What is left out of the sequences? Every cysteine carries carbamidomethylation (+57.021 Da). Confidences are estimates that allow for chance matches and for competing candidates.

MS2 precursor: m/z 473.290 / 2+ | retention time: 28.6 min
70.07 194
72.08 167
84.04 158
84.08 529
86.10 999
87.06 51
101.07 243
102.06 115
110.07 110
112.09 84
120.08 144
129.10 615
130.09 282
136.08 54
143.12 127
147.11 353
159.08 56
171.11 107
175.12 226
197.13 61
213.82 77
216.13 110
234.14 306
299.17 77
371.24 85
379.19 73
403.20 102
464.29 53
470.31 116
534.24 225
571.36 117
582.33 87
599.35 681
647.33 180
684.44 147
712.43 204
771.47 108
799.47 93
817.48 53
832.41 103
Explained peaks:
147.11,y1 +K
234.14,y2 +S
371.24,b3 +RLT
470.31,b4 +V
599.35,b5 +E
712.43,b6 +L
799.47,b7 +S
129.10,y1-H2O
130.09,y1-NH3
216.13,y2-H2O
582.33,b5-NH3
571.36,a5
684.44,a6
771.47,a7
464.29,precursor-H2O²⁺
72.08,imm. V
84.04,imm. E-H2O
84.08,imm. K-NH3
86.10,imm. L/I
102.06,imm. E
112.09,imm. R-NH3
Possible peptides:
- RLTVELSK	0.99
Mods: none; Chemical formula: C41H76N12O13; Share of listed intensity explained: 70%; Protein: glutamate dehydrogenase [NAD(P)(+)] (DPMN_024306, A0A9D4LPJ0); Protein positions: 189-196; Species: Dreissena polymorpha; Observed mass: 944.565 Da

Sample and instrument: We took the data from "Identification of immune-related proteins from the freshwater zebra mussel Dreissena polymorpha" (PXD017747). In terms of species, the sample is from Dreissena polymorpha. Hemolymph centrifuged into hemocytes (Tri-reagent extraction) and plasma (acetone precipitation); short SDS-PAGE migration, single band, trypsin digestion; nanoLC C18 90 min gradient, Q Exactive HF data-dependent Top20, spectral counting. The enzyme used for digestion was trypsin. Mass spectrometer used: Q Exactive HF.